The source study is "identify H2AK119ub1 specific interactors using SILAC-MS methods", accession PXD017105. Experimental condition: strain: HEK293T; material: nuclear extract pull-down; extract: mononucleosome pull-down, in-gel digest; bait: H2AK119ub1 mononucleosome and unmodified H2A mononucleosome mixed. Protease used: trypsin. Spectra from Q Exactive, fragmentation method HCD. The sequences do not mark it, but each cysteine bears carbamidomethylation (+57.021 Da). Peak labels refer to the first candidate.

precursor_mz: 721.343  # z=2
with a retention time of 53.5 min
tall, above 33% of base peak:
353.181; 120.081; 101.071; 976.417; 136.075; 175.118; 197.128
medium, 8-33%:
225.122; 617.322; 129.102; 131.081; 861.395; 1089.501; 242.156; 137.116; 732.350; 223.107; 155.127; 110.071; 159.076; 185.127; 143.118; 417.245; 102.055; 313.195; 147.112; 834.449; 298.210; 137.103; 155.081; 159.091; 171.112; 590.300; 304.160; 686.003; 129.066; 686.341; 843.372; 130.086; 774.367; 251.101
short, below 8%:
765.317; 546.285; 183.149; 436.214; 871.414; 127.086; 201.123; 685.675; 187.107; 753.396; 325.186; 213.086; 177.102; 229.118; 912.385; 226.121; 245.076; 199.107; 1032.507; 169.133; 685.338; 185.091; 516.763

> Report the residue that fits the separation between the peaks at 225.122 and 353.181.
The spacing comes out at 128.059. That corresponds to glutamine (Q), residue mass 128.059.

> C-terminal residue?
Arginine, R.

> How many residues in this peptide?
It contains 12 residues.

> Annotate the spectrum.
175.118  y1
304.160  y2
417.245  y3
546.285  y4
617.322  y5
732.350  y6
861.395  y7
976.417  y8
1089.501  y9
225.122  b2
353.181  b3
197.128  a2
325.186  a3
101.071  imm Q
102.055  imm E

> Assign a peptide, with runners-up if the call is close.
(pyro)-QLQLDEDAELER - 0.99

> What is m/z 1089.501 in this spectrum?
At m/z 1089.501 the ion is y9, which denotes the last 9 residues (LDEDAELER), charge 1+.

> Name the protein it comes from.
Replication factor C subunit 1 (RFC1, P35251), residues 206 to 217.